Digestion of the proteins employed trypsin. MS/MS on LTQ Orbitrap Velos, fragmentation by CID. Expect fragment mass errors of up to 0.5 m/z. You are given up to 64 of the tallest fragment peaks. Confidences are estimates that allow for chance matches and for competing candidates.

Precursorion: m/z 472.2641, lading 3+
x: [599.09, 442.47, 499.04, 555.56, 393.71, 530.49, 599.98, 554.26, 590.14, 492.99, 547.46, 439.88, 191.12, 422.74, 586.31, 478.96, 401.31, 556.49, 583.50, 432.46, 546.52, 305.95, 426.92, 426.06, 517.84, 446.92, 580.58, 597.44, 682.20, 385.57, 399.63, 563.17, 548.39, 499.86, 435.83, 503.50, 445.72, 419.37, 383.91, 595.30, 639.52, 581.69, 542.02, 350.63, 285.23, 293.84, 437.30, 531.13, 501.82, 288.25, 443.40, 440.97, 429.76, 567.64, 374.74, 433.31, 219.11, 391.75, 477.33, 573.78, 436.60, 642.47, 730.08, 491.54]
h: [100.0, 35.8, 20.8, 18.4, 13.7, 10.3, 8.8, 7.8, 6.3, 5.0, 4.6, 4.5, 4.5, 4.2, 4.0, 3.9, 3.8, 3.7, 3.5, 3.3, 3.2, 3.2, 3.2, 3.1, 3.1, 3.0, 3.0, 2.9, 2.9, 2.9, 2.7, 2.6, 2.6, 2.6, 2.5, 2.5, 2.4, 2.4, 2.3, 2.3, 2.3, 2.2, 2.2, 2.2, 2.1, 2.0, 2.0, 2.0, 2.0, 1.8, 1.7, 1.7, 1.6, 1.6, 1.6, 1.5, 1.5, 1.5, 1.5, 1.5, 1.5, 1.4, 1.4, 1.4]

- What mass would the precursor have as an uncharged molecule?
  From (m/z − 1.00728) × 3 we get 1413.770 Da.

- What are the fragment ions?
  y11^2 599.09
y8^2 442.47
y9^2 499.04
y10^2 555.56
y11-H2O^3 393.71
a2 191.12
b4 419.37

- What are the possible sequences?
  AFSLIGSEHGIKR (0.95)